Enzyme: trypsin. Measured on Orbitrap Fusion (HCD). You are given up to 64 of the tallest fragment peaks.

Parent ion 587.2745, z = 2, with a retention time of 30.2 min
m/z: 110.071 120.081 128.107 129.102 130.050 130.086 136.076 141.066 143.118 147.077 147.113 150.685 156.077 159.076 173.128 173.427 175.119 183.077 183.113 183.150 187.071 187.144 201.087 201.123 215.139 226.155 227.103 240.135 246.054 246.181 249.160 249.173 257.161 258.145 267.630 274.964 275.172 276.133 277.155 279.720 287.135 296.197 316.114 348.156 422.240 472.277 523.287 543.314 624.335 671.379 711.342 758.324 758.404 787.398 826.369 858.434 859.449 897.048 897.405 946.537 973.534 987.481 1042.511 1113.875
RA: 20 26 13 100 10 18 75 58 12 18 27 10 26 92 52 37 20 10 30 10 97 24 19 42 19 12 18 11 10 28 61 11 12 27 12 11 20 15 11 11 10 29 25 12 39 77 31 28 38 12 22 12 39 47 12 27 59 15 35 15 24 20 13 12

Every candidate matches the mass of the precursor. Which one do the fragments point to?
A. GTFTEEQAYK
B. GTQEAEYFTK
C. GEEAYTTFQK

C.

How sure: 99%
Labelled peaks: 120.081 [F immonium] | 129.102 [y1-H2O] | 130.086 [y1-NH3] | 136.076 [Y immonium] | 147.113 [y1] | 159.076 [a2] | 187.071 [b2] | 257.161 [y2-H2O] | 258.145 [y2-NH3] | 275.172 [y2] | 316.114 [b3] | 422.240 [y3] | 523.287 [y4] | 624.335 [y5] | 787.398 [y6] | 858.434 [y7] | 987.481 [y8]